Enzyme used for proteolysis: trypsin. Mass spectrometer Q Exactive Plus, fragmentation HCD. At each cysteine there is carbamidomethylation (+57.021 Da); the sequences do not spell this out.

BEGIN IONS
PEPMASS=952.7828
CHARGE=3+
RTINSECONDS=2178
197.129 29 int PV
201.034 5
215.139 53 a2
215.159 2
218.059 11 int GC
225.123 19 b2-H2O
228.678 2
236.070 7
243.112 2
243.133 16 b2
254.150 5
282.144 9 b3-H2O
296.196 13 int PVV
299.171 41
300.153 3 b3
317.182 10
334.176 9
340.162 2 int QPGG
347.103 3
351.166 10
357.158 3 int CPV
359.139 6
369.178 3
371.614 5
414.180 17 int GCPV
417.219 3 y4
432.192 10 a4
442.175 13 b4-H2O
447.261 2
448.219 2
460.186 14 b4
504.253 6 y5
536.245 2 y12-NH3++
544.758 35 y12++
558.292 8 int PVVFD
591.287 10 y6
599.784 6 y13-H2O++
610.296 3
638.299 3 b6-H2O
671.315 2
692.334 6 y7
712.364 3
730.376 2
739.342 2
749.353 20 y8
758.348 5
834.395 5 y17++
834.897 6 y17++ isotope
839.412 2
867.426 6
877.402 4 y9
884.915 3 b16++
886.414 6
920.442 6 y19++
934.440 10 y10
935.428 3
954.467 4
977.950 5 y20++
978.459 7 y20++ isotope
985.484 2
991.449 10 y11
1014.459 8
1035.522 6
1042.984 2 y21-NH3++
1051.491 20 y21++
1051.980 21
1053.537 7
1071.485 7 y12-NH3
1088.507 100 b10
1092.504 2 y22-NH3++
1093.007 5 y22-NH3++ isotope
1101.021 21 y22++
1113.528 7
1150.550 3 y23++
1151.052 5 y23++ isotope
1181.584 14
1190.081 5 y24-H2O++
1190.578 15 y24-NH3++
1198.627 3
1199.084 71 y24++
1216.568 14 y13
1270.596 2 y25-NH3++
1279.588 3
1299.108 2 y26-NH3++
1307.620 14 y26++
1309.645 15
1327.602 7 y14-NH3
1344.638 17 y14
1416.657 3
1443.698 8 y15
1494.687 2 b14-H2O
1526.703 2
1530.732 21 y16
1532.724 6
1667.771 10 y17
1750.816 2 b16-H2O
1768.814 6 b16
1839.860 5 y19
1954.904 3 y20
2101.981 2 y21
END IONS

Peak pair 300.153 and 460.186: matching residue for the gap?
The gap comes to 160.033. The residue that fits is cysteine (C) with carbamidomethylation, residue mass 160.031.

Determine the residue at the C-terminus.
Arginine, i.e. R.

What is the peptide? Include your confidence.
EIGCPVVFDATHSVQQPGGQGTSSGGQR (99%)